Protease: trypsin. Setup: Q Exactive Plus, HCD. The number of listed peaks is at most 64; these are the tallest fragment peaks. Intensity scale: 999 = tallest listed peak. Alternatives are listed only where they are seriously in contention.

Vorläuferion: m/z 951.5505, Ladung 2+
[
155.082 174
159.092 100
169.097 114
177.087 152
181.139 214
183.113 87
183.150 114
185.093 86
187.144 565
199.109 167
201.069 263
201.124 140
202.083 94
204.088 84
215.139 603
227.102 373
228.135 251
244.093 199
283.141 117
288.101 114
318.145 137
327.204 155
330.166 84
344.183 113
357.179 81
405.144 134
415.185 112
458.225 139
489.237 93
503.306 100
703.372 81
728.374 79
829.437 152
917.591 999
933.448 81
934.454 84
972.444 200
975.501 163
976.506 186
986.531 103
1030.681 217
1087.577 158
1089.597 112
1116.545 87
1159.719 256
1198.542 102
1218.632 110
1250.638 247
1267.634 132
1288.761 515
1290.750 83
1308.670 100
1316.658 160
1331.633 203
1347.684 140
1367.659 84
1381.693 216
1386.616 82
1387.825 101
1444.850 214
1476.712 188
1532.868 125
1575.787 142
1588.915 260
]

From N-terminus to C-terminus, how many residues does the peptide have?
The peptide has 18 residues.

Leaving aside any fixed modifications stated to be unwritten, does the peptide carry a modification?
Yes. Modification list: a heavy SILAC label on R18.

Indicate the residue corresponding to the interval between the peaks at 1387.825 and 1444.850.
Spacing 57.025 -> glycine (G), residue mass 57.021.

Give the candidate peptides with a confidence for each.
#1 TLVGSGVEELPSNILLVR[Label:13C(6)] | 99%

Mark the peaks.
917.591 (y(8)) | 215.139 (b(2)) | 187.144 (a(2)) | 1288.761 (y(11)) | 1588.915 (y(15)) | 1159.719 (y(10)) | 1030.681 (y(9)) | 1444.850 (y(13)) | 181.139 (y(1)) | 415.185 (internal-GVEE) | 1387.825 (y(12)) | 202.083 (internal-GSG)